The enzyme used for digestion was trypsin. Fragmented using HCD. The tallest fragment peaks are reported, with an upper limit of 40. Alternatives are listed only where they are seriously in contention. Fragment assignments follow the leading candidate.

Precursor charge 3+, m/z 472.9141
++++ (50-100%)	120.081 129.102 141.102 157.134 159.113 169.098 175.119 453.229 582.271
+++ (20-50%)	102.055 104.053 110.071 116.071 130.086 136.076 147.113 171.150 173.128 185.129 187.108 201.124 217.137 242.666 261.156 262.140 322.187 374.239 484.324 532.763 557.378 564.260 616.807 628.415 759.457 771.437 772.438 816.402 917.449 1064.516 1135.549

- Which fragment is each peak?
  - Imm-F, 120.081
- y1-H2O, 129.102
- y1-NH3, 130.086
- y1, 147.113
- a2, 157.134
- b2, 185.129
- y2, 262.140
- y8²⁺, 532.763
- y10²⁺, 616.807
- y6, 816.402
- y7, 917.449
- y8, 1064.516
- y9, 1135.549

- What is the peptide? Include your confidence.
    IAPAFTWRPDDK 99%

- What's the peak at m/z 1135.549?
  At m/z 1135.549 the ion is y9, which denotes the last 9 residues (AFTWRPDDK), charge 1+.

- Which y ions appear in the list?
  y1, y2, y6, y7, y8, y9 and y10.

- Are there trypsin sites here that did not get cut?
  Missed cleavages: none.

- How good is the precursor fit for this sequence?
  The m/z calculates to 472.9139, so the error is +0.5 ppm.